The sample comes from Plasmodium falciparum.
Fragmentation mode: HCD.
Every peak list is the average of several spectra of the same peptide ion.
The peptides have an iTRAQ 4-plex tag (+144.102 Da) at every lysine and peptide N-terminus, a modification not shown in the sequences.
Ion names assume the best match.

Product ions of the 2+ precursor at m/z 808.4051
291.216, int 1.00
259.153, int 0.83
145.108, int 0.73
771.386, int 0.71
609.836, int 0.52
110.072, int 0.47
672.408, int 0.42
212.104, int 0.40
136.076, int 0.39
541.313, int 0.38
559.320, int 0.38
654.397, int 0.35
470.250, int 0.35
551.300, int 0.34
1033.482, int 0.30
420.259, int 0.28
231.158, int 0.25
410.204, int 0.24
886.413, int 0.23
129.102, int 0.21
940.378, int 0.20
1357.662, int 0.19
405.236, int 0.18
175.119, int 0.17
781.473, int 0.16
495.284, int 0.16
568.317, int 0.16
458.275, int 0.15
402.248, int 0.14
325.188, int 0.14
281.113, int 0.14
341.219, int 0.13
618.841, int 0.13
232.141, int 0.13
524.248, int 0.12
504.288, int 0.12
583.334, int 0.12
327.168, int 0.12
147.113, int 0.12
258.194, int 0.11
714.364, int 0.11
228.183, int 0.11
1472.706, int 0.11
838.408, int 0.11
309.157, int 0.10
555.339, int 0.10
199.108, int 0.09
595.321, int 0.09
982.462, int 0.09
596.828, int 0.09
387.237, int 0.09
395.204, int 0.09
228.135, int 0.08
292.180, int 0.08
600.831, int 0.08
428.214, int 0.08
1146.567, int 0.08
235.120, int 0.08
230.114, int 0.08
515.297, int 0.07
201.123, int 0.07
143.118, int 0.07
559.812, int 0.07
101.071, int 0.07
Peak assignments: 136.08 (imm Y); 145.11 (tag ion); 231.16 (a1); 259.15 (b1); 291.22 (y1); 325.19 (PNI internal); 402.25 (y2-18); 420.26 (y2); 470.25 (b3); 551.30 (y3); 555.34 (a4); 583.33 (b4); 714.36 (y4); 771.39 (y5); 886.41 (y6); 1033.48 (y7); 1146.57 (y8); 1357.66 (y10)
Shortlist: {"NPNIFDGYMEK": "99%"}
Chemical formula: C67[13C]6H110N16[15N]2O21S; Intensity explained: 46%